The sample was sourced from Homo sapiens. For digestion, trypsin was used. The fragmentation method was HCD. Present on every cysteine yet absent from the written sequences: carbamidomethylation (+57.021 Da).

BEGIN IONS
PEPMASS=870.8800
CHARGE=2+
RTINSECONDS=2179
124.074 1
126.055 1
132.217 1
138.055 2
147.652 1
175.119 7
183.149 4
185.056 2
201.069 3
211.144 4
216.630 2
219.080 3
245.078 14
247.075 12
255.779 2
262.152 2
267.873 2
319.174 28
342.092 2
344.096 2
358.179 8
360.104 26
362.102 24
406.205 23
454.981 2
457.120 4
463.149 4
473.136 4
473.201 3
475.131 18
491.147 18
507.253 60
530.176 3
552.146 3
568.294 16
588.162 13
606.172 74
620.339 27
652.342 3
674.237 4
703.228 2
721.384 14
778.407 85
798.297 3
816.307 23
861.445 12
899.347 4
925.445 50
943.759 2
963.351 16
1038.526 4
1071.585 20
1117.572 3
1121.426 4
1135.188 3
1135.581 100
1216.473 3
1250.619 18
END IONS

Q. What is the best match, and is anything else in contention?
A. MDDEDPIM[Oxidation]GTITSGSR, probability 0.99

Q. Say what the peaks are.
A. 175.119: y1; 183.149: int(PI-CO); 211.144: int(PI); 219.080: a2; 245.078: int(DE); 247.075: b2; 262.152: y2; 319.174: y3; 342.092: int(DDE-H2O); 344.096: b3-H2O; 358.179: int(PIM[Oxidation]); 360.104: int(DDE); 362.102: b3; 406.205: y4; 463.149: a4; 473.136: b4-H2O; 475.131: int(DDED); 491.147: b4; 507.253: y5; 568.294: y11++; 588.162: b5-H2O; 606.172: b5; 620.339: y6; 703.228: b6; 721.384: y7; 778.407: y8; 798.297: b7-H2O; 816.307: b7; 861.445: y9-CH4SO; 899.347: b8-CH4SO; 925.445: y9; 963.351: b8; 1038.526: y10; 1071.585: y11-CH4SO; 1117.572: y11-H2O; 1121.426: b10; 1135.581: y11; 1250.619: y12

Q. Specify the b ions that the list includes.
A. b2, b3, b4, b5, b6, b7, b8 and b10.

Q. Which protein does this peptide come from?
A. Sialic acid-binding Ig-like lectin 5 (SIGLEC5, O15389), residues 476 to 491.

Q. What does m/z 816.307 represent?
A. m/z 816.307 is assigned as b7, that is, the first 7 residues (MDDEDPI), charge 1+.

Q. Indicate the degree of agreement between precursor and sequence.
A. The error is +6.4 ppm relative to the theoretical m/z of 870.8744.